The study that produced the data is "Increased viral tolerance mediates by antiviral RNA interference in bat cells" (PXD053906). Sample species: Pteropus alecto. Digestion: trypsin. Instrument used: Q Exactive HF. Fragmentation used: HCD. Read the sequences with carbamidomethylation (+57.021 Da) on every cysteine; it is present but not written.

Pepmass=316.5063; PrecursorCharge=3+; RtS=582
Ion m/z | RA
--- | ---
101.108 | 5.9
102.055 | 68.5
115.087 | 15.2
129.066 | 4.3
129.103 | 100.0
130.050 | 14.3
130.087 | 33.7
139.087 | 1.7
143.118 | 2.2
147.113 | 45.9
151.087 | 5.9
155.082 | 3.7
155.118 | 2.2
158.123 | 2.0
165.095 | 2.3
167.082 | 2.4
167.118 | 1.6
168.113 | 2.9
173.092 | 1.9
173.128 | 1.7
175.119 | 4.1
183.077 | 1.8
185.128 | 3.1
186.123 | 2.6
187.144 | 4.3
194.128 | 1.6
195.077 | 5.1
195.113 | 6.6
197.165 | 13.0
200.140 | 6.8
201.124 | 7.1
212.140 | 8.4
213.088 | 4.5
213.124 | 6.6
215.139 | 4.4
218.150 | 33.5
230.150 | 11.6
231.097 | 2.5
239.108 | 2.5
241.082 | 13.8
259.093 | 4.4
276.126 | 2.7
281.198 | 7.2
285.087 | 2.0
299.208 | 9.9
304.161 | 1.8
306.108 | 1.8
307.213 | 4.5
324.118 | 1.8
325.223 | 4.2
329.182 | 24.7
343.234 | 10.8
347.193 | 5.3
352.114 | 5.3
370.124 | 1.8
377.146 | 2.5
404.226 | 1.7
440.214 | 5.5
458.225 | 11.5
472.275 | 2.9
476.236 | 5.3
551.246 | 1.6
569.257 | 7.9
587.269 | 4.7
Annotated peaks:
m/z 147.11: y(1)+
m/z 218.15: y(2)+
m/z 347.19: y(3)+
m/z 476.24: y(4)+
m/z 230.15: b(2)+
m/z 343.23: b(3)+
m/z 472.28: b(4)+
m/z 129.10: y(1)-H2O+
m/z 130.09: y(1)-NH3+
m/z 200.14: y(2)-H2O+
m/z 201.12: y(2)-NH3+
m/z 329.18: y(3)-H2O+
m/z 165.10: y(3)-H2O++
m/z 458.23: y(4)-H2O+
m/z 587.27: y(5)-H2O+
m/z 212.14: b(2)-H2O+
m/z 213.12: b(2)-NH3+
m/z 325.22: b(3)-H2O+
m/z 101.11: a(1)+
m/z 102.06: imm(E)
Top candidate: KTLEEEAK (99%)
Modified residues: none
Formula: C40H70N10O16
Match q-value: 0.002
Protein match: Myosin-9 (PAL_GLEAN10015410, L5KG11)
Protein positions: 1195-1202
Observed mass: 946.497 Da
Order taken from the database: K1-T2